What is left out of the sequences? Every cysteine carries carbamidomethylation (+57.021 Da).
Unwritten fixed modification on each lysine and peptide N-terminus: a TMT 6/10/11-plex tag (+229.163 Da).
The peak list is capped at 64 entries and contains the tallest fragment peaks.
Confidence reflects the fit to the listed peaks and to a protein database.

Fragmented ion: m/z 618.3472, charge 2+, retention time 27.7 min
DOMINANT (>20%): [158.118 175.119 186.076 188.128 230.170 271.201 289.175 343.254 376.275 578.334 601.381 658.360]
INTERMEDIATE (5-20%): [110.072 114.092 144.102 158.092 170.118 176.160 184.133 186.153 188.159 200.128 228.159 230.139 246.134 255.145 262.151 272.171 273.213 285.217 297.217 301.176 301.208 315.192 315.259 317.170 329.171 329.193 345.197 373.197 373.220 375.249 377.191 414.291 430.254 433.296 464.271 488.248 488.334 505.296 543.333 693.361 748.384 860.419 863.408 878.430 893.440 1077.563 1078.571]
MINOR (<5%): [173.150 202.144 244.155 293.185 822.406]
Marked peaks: 376.275 [y1+ +K], 578.334 [y3+ +SD], 693.361 [y4+ +D], 822.406 [y5+ +E], 893.440 [y6+ +A], 343.254 [b1+ +L], 414.291 [b2+ +A], 543.333 [b3+ +E], 658.360 [b4+ +D], 860.419 [b6+ +SD], 315.259 [a1+], 230.170 [tag ion]
Call: LAEDSDK [0.99]
Mods: only the fixed ones
Molecular formula: C47[13C]8H92N10[15N]2O19
Monoisotopic mass: 1234.6811 Da
Cleavages seen: 5 of 6
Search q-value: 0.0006
Protein match: Arsenite methyltransferase (As3mt, Q91WU5)
Position in protein: 350-356
Measured neutral mass: 1234.680 Da

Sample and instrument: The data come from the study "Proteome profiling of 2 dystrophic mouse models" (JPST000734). Sample origin: Mus musculus. The sample: strain: C57BL/6 background; material: tibialis anterior muscle; health: mixed: healthy and Duchenne muscular dystrophy models; time: 16 weeks of age; multiplexed genotypes: wild type, mdx, mdx52 (3 mice each); fraction: IEF fraction 22. The digesting enzyme was trypsin. Run on Q Exactive, fragmented with HCD.